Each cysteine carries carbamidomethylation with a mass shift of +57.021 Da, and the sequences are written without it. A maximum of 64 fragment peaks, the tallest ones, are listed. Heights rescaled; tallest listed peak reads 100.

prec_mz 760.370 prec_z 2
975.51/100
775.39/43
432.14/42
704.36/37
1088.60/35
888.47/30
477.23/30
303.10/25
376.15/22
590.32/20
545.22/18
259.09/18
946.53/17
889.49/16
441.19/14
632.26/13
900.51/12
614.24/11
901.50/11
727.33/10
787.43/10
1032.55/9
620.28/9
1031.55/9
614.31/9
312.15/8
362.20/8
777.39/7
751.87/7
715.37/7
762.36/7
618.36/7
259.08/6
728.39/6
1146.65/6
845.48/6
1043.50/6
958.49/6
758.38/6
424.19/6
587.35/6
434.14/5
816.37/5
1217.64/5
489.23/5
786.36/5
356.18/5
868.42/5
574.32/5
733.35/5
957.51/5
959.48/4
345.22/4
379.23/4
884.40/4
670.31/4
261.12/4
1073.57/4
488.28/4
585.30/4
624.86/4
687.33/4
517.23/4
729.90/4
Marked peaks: 975.51 = y9; 775.39 = y7; 432.14 = b3; 704.36 = y6; 1088.60 = y10; 888.47 = y8; 477.23 = y4; 303.10 = b2; 590.32 = y5; 545.22 = b4; 259.09 = int EE; 632.26 = b5; 614.24 = b5-18; 727.33 = b6-18; 362.20 = y3; 751.87 = precursor-17^2+; 1043.50 = b9; 958.49 = y9-17; 758.38 = y7-17; 816.37 = b7; 1217.64 = y11; 957.51 = y9-18; 687.33 = y6-17; 517.23 = a4
Sequence: (+42.01)-MEEISLANLDTNK
Reliability: 99%
Modified residues: acetylation on the N-terminus
Calculated monoisotopic mass: 1518.7236 Da
Share of listed intensity explained: 63%
Cleavages seen: 9 of 12
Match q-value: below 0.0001
Protein's organism: Homo sapiens
Another precursor seems to contribute: M(+15.99)LDLMLEAVNNIK, 2+, precursor 760.40. Ions: 261.12 = b2; 489.23 = b4; 587.35 = y5; 620.28 = b5; 787.43 = y7; 900.51 = y8; 1031.55 = y9

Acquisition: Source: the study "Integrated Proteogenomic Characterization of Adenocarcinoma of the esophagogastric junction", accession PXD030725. The sample comes from Homo sapiens. Sample details: material: esophagogastric junction tissue. Protein digestion was performed with trypsin. Instrument of acquisition: autoflex.